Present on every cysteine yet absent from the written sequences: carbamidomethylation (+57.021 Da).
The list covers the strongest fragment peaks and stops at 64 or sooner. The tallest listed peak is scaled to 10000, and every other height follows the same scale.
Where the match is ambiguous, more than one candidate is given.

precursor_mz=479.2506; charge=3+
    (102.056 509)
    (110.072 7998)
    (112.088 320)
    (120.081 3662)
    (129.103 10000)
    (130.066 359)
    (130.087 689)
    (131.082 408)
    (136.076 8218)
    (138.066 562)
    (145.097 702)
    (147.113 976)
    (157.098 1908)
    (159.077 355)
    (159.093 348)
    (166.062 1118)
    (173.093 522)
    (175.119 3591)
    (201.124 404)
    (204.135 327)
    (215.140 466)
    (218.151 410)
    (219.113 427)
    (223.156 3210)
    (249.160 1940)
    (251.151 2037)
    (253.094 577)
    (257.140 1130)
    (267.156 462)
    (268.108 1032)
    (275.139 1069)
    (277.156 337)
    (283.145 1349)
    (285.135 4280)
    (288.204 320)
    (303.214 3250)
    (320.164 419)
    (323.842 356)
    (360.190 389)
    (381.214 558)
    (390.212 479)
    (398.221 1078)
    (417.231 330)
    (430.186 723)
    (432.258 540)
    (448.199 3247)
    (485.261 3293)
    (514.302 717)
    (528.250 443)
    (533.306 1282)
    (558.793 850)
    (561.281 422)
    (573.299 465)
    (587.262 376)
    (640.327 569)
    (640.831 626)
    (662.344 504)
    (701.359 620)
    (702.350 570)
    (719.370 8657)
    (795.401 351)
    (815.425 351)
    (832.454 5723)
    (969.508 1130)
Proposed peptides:
- (carb)-LYFHIGETEKR 99%
Mods: carbamylation on the N-terminus
Bond coverage: 10 of 10
From protein: Transmembrane emp24 domain-containing protein 4 (TMED4, Q7Z7H5)
Protein positions: 30-40
Precursor neutral mass: 1434.730 Da
What each peak is:
129.103: a1
719.370: y6
136.076: imm(Y)
110.072: imm(H)
832.454: y7
285.135: int(FH)
120.081: imm(F)
175.119: y1
485.261: y8^2+
303.214: y2
448.199: int(YFH)
223.156: int(HI-CO)
251.151: int(HI)
157.098: b1
533.306: y4
969.508: y8
257.140: int(FH-CO)
398.221: int(FHI)
558.793: y9^2+
640.831: y10^2+ isotope
701.359: y6-H2O
702.350: y6-NH3
640.327: y10^2+
432.258: y3
102.056: imm(E)
662.344: y5
267.156: y4^2+
561.281: int(YFHI)
320.164: b2
360.190: y6^2+
323.842: y8^3+
815.425: y7-NH3
112.088: imm(R-NH3)

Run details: Sample origin: Homo sapiens. MS2 fragmentation method: HCD.